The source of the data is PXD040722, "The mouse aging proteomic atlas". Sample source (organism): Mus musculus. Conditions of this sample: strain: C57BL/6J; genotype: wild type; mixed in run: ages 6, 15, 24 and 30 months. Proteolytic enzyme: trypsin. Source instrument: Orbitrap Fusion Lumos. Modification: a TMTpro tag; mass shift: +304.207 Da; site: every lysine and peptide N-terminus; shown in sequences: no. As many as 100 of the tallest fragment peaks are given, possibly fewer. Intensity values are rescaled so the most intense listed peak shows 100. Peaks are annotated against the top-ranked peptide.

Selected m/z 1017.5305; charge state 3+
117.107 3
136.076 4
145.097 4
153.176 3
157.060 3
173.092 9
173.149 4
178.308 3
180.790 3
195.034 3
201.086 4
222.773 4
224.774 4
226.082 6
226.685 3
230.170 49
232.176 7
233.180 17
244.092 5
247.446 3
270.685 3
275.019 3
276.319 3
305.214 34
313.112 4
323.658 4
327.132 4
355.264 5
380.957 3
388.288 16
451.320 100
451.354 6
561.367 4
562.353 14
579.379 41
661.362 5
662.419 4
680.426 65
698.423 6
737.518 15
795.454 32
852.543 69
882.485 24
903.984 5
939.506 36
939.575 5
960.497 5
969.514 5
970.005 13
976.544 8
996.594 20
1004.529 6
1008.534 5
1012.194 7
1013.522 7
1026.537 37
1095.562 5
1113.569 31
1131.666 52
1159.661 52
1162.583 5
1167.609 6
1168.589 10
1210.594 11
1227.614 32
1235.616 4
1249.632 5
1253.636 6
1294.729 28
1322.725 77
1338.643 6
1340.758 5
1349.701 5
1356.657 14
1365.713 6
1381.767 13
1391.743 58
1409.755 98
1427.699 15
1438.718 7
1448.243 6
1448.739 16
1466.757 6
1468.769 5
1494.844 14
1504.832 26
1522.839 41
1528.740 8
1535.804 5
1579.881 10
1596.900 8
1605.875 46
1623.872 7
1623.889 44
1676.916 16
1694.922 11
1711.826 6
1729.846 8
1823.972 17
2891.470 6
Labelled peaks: y1 (451.320), b7 (1409.755), b6 (1322.725), b2 (852.543), y3 (680.426), b7-H2O (1391.743), a5 (1131.666), b5 (1159.661), b9-H2O (1605.875), b9 (1623.889), b8 (1522.839), y2 (579.379), y7 (1026.537), y6 (939.506), intact tag (305.214), y4 (795.454), y9 (1227.614), y8 (1113.569), a6 (1294.729), b8-H2O (1504.832), y5 (882.485), b4 (996.594), b11 (1823.972), b10-H2O (1676.916), b1 (737.518), y11 (1427.699), a8 (1494.844), y10 (1356.657), y2-NH3 (562.353), a7 (1381.767), b10 (1694.922), y9-NH3 (1210.594), internal-TA (173.092), y12 (1528.740), y10-H2O (1338.643), y14-NH3 (1711.826), internal-EN-H2O (226.082), y8-H2O (1095.562), internal-EN (244.092), b3 (939.575), b12++ (969.514), b12-H2O++ (960.497), y7-H2O (1008.534), internal-TA-CO (145.097), y2-H2O (561.367), y3-H2O (662.419), imm. Y (136.076), internal-YY (327.132), internal-AE (201.086)
Ranked matches:
- KDSGYYSLTAENSSGSDTQK, probability 99%
Modified residues: only the fixed ones | Molecular formula: C112[13C]21H211N27[15N]6O47 | Monoisotopic mass: 3049.5662 Da | Precursor error: +1.1 ppm | Share of listed intensity explained: 79% | Bond coverage: 19 of 19 | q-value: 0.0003 | Source protein: Titin (Ttn, A2ASS6) | Residues: 20753-20772 | Precursor neutral mass: 3049.570 Da | Stretches of unproven order: none